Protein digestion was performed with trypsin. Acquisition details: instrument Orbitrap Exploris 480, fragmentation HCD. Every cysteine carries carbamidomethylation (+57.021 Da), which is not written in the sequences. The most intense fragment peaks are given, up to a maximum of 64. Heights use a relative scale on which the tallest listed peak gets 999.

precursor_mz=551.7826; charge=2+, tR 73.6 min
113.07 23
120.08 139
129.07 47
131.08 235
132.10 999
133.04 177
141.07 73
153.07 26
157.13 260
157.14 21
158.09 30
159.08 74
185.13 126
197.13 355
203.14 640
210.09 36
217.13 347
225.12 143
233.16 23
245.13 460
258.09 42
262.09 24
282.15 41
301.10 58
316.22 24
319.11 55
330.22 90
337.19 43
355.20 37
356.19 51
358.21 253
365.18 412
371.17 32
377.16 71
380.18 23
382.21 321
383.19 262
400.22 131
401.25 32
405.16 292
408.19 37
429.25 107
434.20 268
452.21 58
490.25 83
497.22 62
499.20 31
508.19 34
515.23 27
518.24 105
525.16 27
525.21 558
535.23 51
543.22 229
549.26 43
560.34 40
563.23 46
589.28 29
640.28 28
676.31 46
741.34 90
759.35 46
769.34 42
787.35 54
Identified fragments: 132.10 = y1 +I; 203.14 = y2 +A; 316.22 = y3 +I; 560.34 = y5 +PF; 225.12 = b2 +[Gln->pyro-Glu]-QI; 282.15 = b3 +G; 383.19 = b4 +T; 543.22 = b5 +C; 640.28 = b6 +P; 787.35 = b7 +F; 185.13 = y2-H2O; 365.18 = b4-H2O; 525.21 = b5-H2O; 769.34 = b7-H2O; 197.13 = a2; 355.20 = a4; 515.23 = a5; 759.35 = a7; 131.08 = int. GT-CO; 141.07 = int. GT-H2O; 159.08 = int. GT; 217.13 = int. PF-CO; 245.13 = int. PF; 258.09 = int. CP; 262.09 = int. TC; 301.10 = int. GTC-H2O; 319.11 = int. GTC; 358.21 = int. PFI; 405.16 = int. CPF; 429.25 = int. PFIA; 518.24 = int. CPFI; 120.08 = immonium F; 133.04 = immonium C(cam)
Best hit: [Gln->pyro-Glu]-QIGTCPFIAI
Probability: 99%
Modifications: cyclisation to pyroglutamate on the N-terminus
Chemical formula: C51H79N11O14S
Precursor error: -2.0 ppm
Intensity explained: 75%
Cleavages seen: 8 of 9
Neutral mass: 1101.551 Da
Order taken from the database: Q1-I2